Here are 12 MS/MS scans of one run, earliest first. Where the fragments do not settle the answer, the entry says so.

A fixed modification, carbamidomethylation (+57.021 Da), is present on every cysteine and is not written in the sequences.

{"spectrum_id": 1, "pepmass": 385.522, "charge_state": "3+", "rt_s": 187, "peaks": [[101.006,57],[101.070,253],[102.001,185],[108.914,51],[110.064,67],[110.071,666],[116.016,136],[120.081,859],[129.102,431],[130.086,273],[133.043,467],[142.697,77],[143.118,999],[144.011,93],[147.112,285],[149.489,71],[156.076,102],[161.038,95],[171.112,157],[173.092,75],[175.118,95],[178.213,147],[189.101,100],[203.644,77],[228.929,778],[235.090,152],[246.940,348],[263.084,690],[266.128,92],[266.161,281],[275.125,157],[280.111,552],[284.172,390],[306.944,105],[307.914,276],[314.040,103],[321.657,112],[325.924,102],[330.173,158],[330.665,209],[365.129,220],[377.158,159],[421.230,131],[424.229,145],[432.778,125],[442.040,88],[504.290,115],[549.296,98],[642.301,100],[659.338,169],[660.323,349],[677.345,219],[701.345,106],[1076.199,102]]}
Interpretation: CFGIQQHHK
P(correct): 0.99
Fragment annotation: imm Q 101.070, imm H 110.071, imm F 120.081, y1-H2O 129.102, y1-NH3 130.086, a1 133.043, y1 147.112, y2-H2O 266.161, a2 280.111, y2 284.172, y5-NH3 2+ 330.665, b3 365.129, y3 421.230, y7 2+ 424.229, y4 549.296, y5-NH3 660.323, y5 677.345

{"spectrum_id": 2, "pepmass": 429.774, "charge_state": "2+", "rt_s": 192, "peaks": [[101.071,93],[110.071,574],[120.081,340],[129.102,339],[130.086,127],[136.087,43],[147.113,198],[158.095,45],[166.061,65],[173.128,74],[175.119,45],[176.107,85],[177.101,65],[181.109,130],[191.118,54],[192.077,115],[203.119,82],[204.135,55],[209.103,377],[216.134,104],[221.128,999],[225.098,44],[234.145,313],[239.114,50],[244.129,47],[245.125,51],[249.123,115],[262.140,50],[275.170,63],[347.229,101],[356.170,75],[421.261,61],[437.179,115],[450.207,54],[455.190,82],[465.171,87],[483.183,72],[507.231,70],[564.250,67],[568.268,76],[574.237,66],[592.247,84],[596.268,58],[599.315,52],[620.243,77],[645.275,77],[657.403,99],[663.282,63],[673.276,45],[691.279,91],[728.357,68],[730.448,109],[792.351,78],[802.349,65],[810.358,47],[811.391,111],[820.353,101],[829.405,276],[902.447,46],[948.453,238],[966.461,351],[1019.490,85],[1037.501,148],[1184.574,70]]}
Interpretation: KGSVLVAGK
P(correct): 0.80
Other possibilities: KVKDIQK [0.10]
Fragment annotation (first sequence): y1-H2O 129.102, y1-NH3 130.086, y1 147.113, y2 204.135, y3 275.170, precursor-NH3 2+ 421.261, y8 730.448

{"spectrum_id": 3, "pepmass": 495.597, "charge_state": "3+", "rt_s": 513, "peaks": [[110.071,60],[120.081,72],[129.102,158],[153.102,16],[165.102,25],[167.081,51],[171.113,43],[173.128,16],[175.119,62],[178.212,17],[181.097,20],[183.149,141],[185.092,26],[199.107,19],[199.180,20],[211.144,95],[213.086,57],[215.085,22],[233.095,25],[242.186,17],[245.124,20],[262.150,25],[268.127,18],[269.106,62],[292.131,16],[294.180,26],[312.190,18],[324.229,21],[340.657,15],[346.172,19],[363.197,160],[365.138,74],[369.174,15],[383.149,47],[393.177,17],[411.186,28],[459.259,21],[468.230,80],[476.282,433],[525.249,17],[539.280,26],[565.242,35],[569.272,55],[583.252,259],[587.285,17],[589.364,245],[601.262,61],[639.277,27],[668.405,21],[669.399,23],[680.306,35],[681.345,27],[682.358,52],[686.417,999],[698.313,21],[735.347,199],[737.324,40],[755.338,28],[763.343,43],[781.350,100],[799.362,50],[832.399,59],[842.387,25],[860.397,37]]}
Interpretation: EMKPDPTPLLTSR
P(correct): 0.99
Fragment annotation: PT-CO internal 171.113, y1 175.119, PT-H2O internal 181.097, PL-CO internal 183.149, PD-CO internal 185.092, PT internal 199.107, PL internal 211.144, PD internal 213.086, a2 233.095, y2-NH3 245.124, y2 262.150, b5-H2O 2+ 292.131, TPL-H2O internal 294.180, TPL internal 312.190, PLL internal 324.229, b6-H2O 2+ 340.657, y3-NH3 346.172, y3 363.197, PDPT internal 411.186, y4-NH3 459.259, b4-H2O 468.230, y4 476.282, b5-H2O 583.252, y5 589.364, b5 601.262, y6-H2O 668.405, b6-H2O 680.306, y6 686.417, b6 698.313, b7-H2O 781.350, b7 799.362

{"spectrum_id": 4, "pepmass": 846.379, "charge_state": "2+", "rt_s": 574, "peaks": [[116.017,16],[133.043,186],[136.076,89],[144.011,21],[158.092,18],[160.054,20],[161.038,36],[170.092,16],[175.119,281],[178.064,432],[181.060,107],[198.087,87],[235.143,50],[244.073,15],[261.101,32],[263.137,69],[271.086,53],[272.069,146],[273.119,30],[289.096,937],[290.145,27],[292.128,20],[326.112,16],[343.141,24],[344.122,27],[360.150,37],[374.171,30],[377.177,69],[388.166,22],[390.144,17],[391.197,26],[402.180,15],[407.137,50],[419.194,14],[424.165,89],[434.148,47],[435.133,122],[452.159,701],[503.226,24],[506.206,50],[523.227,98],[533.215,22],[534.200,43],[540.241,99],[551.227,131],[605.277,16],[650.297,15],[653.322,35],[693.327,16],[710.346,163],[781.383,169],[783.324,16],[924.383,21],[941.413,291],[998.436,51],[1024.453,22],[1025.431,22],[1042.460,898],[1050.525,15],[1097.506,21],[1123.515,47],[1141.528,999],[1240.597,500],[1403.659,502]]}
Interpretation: CQYVVTCAGLYSDR
P(correct): 0.99
Fragment annotation: a1 133.043, imm Y 136.076, y1-NH3 158.092, y1 175.119, YV-CO internal 235.143, a2 261.101, YV internal 263.137, b2-H2O 271.086, b2-NH3 272.069, y2-NH3 273.119, b2 289.096, y2 290.145, QY internal 292.128, y3-NH3 360.150, y3 377.177, TCAG internal 390.144, y7 2+ 391.197, CAGL internal 402.180, a3 424.165, b3-H2O 434.148, b3-NH3 435.133, b3 452.159, b4-H2O 533.215, b4-NH3 534.200, y4 540.241, b4 551.227, b5 650.297, y5 653.322, y6 710.346, y7 781.383, y8-NH3 924.383, y8 941.413, y9-H2O 1024.453, y9-NH3 1025.431, y9 1042.460, y10-H2O 1123.515, y10 1141.528, y11 1240.597, y12 1403.659

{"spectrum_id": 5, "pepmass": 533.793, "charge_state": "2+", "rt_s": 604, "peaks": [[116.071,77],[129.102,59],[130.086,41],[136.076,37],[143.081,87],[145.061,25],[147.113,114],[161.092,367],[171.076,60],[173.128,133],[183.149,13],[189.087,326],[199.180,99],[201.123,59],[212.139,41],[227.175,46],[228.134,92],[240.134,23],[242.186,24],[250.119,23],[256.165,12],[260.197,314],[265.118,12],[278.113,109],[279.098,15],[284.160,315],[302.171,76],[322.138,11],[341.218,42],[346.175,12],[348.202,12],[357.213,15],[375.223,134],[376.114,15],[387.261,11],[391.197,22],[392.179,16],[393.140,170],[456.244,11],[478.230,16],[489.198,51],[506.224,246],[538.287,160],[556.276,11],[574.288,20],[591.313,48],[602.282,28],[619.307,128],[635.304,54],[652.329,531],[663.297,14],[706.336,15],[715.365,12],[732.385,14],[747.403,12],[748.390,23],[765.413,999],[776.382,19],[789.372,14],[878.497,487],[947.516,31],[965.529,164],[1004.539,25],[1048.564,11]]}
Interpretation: TSIDSGFVLK
P(correct): 0.75
Fragment annotation: y1-H2O 129.102, y1-NH3 130.086, SG internal 145.061, y1 147.113, a2 161.092, b2-H2O 171.076, SI-CO internal 173.128, b2 189.087, SI internal 201.123, y2-H2O 242.186, y2 260.197, b3-H2O 284.160, b3 302.171, SGFV internal 391.197, y7-H2O 747.403, y7-NH3 748.390, y7 765.413, b8-H2O 789.372, y8 878.497, y9-H2O 947.516, y9 965.529

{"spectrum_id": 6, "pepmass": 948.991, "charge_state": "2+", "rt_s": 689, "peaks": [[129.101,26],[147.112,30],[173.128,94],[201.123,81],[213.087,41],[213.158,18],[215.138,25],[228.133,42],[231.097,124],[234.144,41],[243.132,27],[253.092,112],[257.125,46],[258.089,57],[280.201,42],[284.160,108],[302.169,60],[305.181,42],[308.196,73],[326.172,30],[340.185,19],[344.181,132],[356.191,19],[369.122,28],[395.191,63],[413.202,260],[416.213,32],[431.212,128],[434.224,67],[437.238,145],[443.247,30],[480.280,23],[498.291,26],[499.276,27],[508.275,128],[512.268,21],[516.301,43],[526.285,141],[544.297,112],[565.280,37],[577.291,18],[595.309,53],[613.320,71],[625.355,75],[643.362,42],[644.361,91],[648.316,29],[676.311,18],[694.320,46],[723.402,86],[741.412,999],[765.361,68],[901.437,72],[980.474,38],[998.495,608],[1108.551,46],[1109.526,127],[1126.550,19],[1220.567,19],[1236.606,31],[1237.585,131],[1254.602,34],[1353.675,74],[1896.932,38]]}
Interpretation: SLTELVQQPCPPIEASK
P(correct): 0.99
Fragment annotation: y1-H2O 129.101, y1 147.112, a2 173.128, b2 201.123, TE-H2O internal 213.087, LV internal 213.158, LT internal 215.138, VQ internal 228.133, TE internal 231.097, y2 234.144, EL internal 243.132, QQ internal 257.125, PC internal 258.089, b3-H2O 284.160, b3 302.169, y3 305.181, PPI internal 308.196, LTE-H2O internal 326.172, PIE internal 340.185, LTE internal 344.181, VQQ internal 356.191, b4-H2O 413.202, y4-H2O 416.213, b4 431.212, y4 434.224, PPIE internal 437.238, TELV internal 443.247, PPIEA internal 508.275, a5 516.301, b5-H2O 526.285, b5 544.297, PCPPI internal 565.280, PPIEAS internal 595.309, b6-H2O 625.355, b6 643.362, y6 644.361, PCPPIE internal 694.320, y7-H2O 723.402, y7 741.412, y8 901.437, y9-H2O 980.474, y9 998.495, y10-H2O 1108.551, y10-NH3 1109.526, y10 1126.550, y11-NH3 1237.585, y11 1254.602, y12 1353.675

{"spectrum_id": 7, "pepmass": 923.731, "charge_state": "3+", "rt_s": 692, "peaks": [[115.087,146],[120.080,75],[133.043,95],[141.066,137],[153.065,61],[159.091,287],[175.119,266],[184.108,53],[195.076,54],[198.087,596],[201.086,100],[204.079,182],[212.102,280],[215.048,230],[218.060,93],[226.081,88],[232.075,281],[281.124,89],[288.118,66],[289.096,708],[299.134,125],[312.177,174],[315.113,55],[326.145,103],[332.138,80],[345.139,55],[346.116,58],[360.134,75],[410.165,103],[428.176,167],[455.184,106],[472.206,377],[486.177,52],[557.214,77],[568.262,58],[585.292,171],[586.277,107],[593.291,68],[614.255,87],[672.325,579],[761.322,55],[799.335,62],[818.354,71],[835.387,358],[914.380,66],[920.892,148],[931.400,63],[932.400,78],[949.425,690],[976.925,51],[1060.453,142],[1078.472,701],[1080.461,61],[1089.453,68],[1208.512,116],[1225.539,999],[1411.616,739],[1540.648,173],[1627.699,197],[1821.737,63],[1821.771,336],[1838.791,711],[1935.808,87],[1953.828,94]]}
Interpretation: ACGAGSAELNPNSEWFENYSLCHR
P(correct): 0.99
Fragment annotation: imm F 120.080, imm C(cam) 133.043, imm W 159.091, y1 175.119, NP-CO internal 184.108, AE internal 201.086, a2 204.079, NP internal 212.102, CG internal 218.060, b2 232.075, PNS-H2O internal 281.124, SAE internal 288.118, b3 289.096, PNS internal 299.134, y2 312.177, NPN internal 326.145, a4 332.138, GSAE internal 345.139, CGAG internal 346.116, b4 360.134, PNSE internal 428.176, y3-NH3 455.184, y3 472.206, b6-H2O 486.177, b7-H2O 557.214, y4-NH3 568.262, y4 585.292, PNSEW internal 614.255, y5 672.325, PNSEWF internal 761.322, b9-H2O 799.335, y6-NH3 818.354, y6 835.387, b10 931.400, y7-NH3 932.400, y7 949.425, y15 2+ 976.925, y8-H2O 1060.453, y8 1078.472, y9-NH3 1208.512, y9 1225.539, y10 1411.616, y11 1540.648, y12 1627.699, y14-NH3 1821.771, y14 1838.791, y15-NH3 1935.808

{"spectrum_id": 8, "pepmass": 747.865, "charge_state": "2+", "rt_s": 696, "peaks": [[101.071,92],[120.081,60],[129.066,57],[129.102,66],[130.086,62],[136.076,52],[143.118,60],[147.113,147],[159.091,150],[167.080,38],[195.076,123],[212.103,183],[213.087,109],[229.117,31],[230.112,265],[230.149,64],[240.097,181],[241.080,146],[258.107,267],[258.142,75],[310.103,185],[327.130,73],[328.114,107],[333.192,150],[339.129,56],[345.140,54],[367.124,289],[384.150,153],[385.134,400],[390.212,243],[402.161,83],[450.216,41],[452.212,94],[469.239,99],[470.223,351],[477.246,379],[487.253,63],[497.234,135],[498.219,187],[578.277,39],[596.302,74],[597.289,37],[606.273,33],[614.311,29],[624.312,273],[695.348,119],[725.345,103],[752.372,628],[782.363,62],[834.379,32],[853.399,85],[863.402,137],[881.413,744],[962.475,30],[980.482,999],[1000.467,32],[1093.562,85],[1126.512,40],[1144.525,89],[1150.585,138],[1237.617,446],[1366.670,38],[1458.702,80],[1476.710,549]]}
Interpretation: QESGIVEGAFSGWK
P(correct): 0.99
Fragment annotation: a1 101.071, imm F 120.081, GA internal 129.066, y1-H2O 129.102, y1-NH3 130.086, y1 147.113, imm W 159.091, VE internal 229.117, a2 230.112, b2-H2O 240.097, b2-NH3 241.080, b2 258.107, SGI internal 258.142, b3-H2O 327.130, b3-NH3 328.114, y2 333.192, b3 345.140, b4-H2O 384.150, b4-NH3 385.134, y3 390.212, b4 402.161, y4 477.246, b5-H2O 497.234, b5-NH3 498.219, b6-H2O 596.302, b6-NH3 597.289, b6 614.311, y5 624.312, y6 695.348, b7-H2O 725.345, y7 752.372, b8-H2O 782.363, b9-H2O 853.399, y8-H2O 863.402, y8 881.413, y9-H2O 962.475, y9 980.482, b10-H2O 1000.467, y10 1093.562, b12-H2O 1144.525, y11 1150.585, y12 1237.617, y13 1366.670

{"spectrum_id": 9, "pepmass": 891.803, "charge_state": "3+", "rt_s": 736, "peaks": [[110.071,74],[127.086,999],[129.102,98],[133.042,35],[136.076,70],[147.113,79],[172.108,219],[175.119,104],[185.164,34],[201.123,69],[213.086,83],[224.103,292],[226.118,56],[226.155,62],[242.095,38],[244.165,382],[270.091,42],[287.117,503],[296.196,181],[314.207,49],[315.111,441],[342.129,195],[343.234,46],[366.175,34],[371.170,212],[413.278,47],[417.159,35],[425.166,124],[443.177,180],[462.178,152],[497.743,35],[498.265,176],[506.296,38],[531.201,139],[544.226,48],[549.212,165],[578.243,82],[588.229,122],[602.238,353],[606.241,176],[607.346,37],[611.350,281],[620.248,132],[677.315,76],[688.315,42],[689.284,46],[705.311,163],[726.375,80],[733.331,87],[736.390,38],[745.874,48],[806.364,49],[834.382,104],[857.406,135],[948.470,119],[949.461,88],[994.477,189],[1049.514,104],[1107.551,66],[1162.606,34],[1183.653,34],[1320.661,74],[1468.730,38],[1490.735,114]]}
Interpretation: LSLVLDKDEVAPQSAIHMDLPPER
P(correct): 0.90
Fragment annotation: imm H 110.071, y1 175.119, b2 201.123, b3-H2O 296.196, b3 314.207, b4 413.278, y8 2+ 497.743, y4 498.265, y5 611.350, y6 726.375, y13 2+ 745.874, y7 857.406, y8 994.477, y9 1107.551, b11 1183.653, y13 1490.735

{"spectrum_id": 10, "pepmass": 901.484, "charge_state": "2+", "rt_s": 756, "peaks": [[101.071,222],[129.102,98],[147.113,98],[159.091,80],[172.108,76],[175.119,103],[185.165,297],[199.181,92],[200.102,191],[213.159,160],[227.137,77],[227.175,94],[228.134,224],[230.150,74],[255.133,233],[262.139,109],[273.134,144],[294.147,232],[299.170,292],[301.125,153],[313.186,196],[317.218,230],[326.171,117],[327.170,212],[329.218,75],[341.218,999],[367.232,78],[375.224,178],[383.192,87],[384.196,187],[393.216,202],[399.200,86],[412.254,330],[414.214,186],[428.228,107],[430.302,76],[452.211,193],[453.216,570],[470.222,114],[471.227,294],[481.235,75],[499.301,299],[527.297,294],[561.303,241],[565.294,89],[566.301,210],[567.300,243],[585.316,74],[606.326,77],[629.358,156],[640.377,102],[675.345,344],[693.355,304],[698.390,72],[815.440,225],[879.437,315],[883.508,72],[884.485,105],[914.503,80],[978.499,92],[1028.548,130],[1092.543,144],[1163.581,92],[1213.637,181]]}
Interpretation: IVQALNANVWSNVVM(ox)K
P(correct): 0.99
Fragment annotation: imm Q 101.071, y1-H2O 129.102, y1 147.113, imm W 159.091, a2 185.165, b2 213.159, y2-CH4SO 230.150, y2 294.147, VQA internal 299.170, QAL internal 313.186, y3-CH4SO 329.218, b3 341.218, y3 393.216, NANV internal 399.200, b4 412.254, y5 606.326, y6-CH4SO 629.358, y6-H2O 675.345, y6 693.355, y7-CH4SO 815.440, y7 879.437, y8-CH4SO 914.503, y8 978.499, y9-CH4SO 1028.548, y9 1092.543, y10 1163.581

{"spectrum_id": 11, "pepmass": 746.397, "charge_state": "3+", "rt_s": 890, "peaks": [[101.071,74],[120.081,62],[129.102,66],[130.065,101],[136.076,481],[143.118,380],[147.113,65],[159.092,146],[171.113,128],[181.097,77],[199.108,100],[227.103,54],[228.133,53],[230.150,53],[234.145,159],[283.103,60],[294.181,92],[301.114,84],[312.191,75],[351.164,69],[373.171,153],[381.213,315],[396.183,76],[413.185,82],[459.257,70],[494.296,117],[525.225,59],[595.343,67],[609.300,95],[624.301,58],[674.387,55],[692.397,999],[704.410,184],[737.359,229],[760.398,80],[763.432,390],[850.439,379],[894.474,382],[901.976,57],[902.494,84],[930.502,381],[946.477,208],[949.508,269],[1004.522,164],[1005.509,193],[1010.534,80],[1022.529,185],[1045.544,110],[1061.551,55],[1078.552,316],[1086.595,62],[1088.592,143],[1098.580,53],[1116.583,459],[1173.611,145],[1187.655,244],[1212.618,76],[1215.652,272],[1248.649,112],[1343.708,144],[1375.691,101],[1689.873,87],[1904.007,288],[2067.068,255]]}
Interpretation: GLYTLRPEWVQMAPTLFSK
P(correct): 0.99
Fragment annotation: imm Q 101.071, imm F 120.081, y1-H2O 129.102, imm Y 136.076, a2 143.118, y1 147.113, imm W 159.092, b2 171.113, PT-H2O internal 181.097, PT internal 199.108, PE internal 227.103, VQ internal 228.133, y2 234.145, PTL-H2O internal 294.181, PTL internal 312.191, y3 381.213, PTLF internal 459.257, y4 494.296, y5 595.343, y6-H2O 674.387, y6 692.397, b6 704.410, y7 763.432, y8 894.474, y15 2+ 901.976, b8 930.502, y9-H2O 1004.522, y9-NH3 1005.509, y9 1022.529, a9 1088.592, b9-H2O 1098.580, b9 1116.583, a10 1187.655, b10 1215.652, b11 1343.708, y14 1689.873, y16 1904.007, y17 2067.068

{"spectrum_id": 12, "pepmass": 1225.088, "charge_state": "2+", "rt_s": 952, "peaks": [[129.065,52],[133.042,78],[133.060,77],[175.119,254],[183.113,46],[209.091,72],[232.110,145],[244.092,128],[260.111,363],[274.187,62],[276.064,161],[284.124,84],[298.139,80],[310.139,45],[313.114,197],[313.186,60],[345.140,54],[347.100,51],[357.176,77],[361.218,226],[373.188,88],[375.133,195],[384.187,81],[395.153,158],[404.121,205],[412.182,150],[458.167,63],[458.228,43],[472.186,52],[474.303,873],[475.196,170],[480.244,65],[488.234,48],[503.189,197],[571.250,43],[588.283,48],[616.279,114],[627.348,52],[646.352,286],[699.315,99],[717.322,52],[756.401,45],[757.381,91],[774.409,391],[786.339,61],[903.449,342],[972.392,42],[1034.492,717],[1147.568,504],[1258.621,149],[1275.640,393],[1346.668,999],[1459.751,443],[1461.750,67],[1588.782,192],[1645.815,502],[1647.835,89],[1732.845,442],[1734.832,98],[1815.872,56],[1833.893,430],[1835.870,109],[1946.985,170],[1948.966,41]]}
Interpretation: GADCVLTSGEIAQIMEQGDLSVR
P(correct): 0.99
Fragment annotation: b2 129.065, imm C(cam) 133.042, y1 175.119, b3 244.092, y2 274.187, DC internal 276.064, IAQ internal 313.186, ADC internal 347.100, y3 361.218, CVL internal 373.188, DCV internal 375.133, b4 404.121, y4 474.303, a5 475.196, b5 503.189, a6 588.283, b6 616.279, y6 646.352, b7-H2O 699.315, b7 717.322, y7-H2O 756.401, y7-NH3 757.381, y7 774.409, b8-H2O 786.339, y8 903.449, y9 1034.492, y10 1147.568, y11 1275.640, y12 1346.668, y13 1459.751, y14 1588.782, y15 1645.815, y16 1732.845, y17-H2O 1815.872, y17 1833.893, y18 1946.985

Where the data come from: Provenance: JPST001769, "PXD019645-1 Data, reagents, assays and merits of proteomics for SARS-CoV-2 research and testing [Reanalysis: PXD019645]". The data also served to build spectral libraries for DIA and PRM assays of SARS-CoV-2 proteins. Proteolysis: trypsin. Source instrument: Orbitrap Fusion Lumos.